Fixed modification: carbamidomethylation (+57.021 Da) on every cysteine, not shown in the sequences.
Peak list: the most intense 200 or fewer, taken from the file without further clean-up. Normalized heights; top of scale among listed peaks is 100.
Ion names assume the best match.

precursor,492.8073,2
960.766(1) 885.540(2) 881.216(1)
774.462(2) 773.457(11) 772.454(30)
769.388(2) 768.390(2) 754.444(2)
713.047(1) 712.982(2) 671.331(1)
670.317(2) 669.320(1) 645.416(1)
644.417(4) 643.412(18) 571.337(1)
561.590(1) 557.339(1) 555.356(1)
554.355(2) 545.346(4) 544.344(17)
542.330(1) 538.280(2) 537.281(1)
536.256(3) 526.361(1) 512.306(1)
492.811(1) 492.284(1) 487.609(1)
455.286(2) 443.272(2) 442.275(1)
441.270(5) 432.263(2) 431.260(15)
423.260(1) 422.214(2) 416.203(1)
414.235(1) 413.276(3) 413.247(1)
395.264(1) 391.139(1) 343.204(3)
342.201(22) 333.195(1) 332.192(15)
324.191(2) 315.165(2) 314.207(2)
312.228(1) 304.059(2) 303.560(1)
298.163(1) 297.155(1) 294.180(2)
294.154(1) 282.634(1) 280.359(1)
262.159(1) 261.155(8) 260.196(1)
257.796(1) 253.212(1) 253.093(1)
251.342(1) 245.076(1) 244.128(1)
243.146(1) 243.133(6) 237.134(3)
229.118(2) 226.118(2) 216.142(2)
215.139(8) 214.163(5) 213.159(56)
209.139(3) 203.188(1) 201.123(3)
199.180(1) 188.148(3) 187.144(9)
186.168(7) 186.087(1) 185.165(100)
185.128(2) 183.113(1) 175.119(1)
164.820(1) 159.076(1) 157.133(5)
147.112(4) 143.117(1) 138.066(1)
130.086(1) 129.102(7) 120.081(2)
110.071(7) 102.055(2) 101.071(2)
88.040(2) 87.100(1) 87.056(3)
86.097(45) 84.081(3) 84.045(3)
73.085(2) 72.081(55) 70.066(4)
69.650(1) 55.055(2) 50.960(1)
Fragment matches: 147.11: y1 +K, 261.16: y2 +N, 332.19: y3 +A, 431.26: y4 +V, 544.34: y5 +L, 643.41: y6 +V, 772.45: y7 +E, 885.54: y8 +L, 443.27: y8(2+), 213.16: b2 +VL, 342.20: b3 +E, 441.27: b4 +V, 554.36: b5 +L, 129.10: y1-H2O, 130.09: y1-NH3, 243.15: y2-H2O, 244.13: y2-NH3, 315.17: y3-NH3, 413.25: y4-H2O, 414.24: y4-NH3, 754.44: y7-H2O, 324.19: b3-H2O, 423.26: b4-H2O, 185.17: a2, 314.21: a3, 413.28: a4, 526.36: a5, 186.09: AN internal, 201.12: EV-CO internal, 215.14: LE-CO internal, 229.12: EV internal, 243.13: LE internal, 312.23: VLV internal, 455.29: LEVL internal, 72.08: V immonium, 84.05: E-H2O immonium, 84.08: K-NH3 immonium, 86.10: L/I immonium, 87.06: N immonium, 102.06: E immonium, 73.09: V immonium isotope, 87.10: L/I immonium isotope, 186.17: a2 isotope, 214.16: b2 isotope, 216.14: LE-CO internal isotope, 262.16: y2 isotope, 333.20: y3 isotope, 343.20: b3 isotope, 432.26: y4 isotope, 442.28: b4 isotope, 545.35: y5 isotope, 555.36: b5 isotope, 644.42: y6 isotope, 645.42: y6 2nd isotope, 773.46: y7 isotope, 774.46: y7 2nd isotope
Putative IDs:
  VLEVLVANK: 0.99
Mods: none; Calculated mass: 983.6015 Da; Cleavages seen: 8 of 8; Source protein: Hsp60-like protein (CNAG_03891, J9VJ21); Position in protein: 153-161; Taxon: Cryptococcus neoformans; Order not shown by the fragments: none

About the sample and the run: The sample originates from Cryptococcus neoformans VNI. Recorded for this sample: strain: clinical isolate 2807 (VNI); material: cytoplasmic protein extract of yeast cells; medium: minimal medium. Proteins were proteolysed with trypsin. Instrument = Q Exactive HF.